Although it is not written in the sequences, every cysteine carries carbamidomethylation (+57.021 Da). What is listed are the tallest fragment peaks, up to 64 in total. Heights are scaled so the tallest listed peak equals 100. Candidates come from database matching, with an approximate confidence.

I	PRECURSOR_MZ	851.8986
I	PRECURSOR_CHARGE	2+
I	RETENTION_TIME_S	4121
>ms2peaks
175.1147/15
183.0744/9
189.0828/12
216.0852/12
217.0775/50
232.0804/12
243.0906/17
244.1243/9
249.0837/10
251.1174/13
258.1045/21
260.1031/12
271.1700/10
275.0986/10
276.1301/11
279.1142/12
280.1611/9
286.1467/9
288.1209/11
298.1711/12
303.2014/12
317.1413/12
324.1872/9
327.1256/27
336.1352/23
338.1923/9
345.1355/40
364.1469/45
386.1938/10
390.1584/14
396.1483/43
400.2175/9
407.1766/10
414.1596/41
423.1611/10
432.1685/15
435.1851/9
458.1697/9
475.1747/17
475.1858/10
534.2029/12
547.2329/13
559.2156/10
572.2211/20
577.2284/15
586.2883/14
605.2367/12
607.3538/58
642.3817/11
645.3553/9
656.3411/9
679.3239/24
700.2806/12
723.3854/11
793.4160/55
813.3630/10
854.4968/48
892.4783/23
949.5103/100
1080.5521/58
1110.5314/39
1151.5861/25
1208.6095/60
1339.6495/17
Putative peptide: SEFMGAMGVADTAFIR
Reliability: near certain
Mods: none
Calculated mass: 1701.7855 Da
Cleavages seen: 8 of 15
Labelled peaks: internal ADT at 288.1209 | internal FMG at 336.1352 | b3 at 364.1469 | internal FMGA at 407.1766 | internal DTAF at 435.1851 | b5-H2O at 534.2029 | b6-H2O at 605.2367 | y5 at 607.3538 | y7 at 793.4160 | y8 at 892.4783 | y9 at 949.5103 | y10 at 1080.5521 | y11 at 1151.5861 | y12 at 1208.6095 | y13 at 1339.6495

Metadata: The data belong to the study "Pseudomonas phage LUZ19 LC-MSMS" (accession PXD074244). Derived from Pseudomonas phage LUZ19. The proteins were cleaved with trypsin. Analysis was carried out on impact II.